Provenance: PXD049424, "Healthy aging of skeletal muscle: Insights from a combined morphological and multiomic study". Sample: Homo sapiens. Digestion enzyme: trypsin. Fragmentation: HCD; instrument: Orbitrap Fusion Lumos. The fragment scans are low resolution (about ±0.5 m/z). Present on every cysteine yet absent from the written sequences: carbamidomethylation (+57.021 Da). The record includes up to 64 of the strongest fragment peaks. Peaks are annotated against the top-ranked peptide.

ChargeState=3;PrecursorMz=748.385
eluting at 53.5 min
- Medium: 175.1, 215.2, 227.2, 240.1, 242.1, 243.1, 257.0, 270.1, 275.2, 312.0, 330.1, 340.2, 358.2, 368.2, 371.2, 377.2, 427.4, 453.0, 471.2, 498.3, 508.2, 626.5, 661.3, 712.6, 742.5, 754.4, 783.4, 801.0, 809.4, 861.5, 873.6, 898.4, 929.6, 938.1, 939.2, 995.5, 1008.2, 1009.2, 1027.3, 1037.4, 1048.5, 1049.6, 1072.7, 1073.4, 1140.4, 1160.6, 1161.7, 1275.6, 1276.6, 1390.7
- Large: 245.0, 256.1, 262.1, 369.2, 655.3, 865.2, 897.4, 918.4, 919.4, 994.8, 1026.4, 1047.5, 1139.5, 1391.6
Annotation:
- 275.2: y2
- 661.3: y5
- 861.5: y7
- 918.4: y8
- 1047.5: y9
- 1160.6: y10
- 1275.6: y11
- 1390.7: y12
- 809.4: y14++
- 873.6: y15++
- 938.1: y16++
- 994.8: y17++
- 256.1: b2
- 369.2: b3
- 498.3: b4
- 626.5: b5
- 754.4: b6
- 427.4: b7++
- 783.4: b14-NH3++ or b14-H2O++
- 742.5: prec-H2O+++
- 919.4: y8 M+1
- 1048.5: y9 M+1
- 1161.7: y10 M+1
- 1276.6: y11 M+1
Ranking: {"(fo)-VKLEQQVDDLEGSLEQEKK": "75%", "VK(fo)LEQQVDDLEGSLEQEKK": "15%"}
Too few site-determining ions to place the modification firmly.